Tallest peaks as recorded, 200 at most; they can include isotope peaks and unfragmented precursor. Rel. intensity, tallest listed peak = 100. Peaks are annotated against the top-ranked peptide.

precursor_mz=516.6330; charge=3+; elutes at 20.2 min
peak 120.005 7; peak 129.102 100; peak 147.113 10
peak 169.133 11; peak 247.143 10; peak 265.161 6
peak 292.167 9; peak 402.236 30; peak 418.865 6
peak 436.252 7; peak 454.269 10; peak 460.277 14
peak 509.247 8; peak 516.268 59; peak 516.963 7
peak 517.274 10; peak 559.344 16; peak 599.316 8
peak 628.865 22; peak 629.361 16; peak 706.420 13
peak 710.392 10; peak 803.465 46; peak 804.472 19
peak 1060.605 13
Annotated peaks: 147.113 is y1, 460.277 is y4, 559.344 is y5, 706.420 is y6, 803.465 is y7, 402.236 is y7(2+), 1060.605 is y9, 628.865 is y11(2+), 710.392 is y12(2+), 292.167 is b2, 129.102 is y1-H2O, 247.143 is internal FV, 454.269 is internal PVKE, 804.472 is y7 iso1
Peptide candidates:
  KYPVKEPFVELAK (confidence 0.99)
Mods: none
Formula: C75H118N16O19
Theoretical neutral mass: 1546.8759 Da
Bond coverage: 8 of 12
Source protein: Peptidase M16 (CPZ25_006510, A0A4P9C6H6)
Residues: 77-89
Protein's organism: Eubacterium maltosivorans
Measured neutral mass: 1546.877 Da
Stretches of unproven order: P3-V4, K5-E6, E10-A12

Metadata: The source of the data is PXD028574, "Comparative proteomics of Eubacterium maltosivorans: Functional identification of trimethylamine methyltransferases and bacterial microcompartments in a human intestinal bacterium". Sampled organism(s): Eubacterium maltosivorans. The sample: material: cells; medium: basal medium with 2.5 g/L peptone and 2.5 g/L yeast extract; time: late exponential phase. Proteins were subjected to digestion with trypsin. How were the spectra acquired? On Orbitrap Exploris 480, using HCD.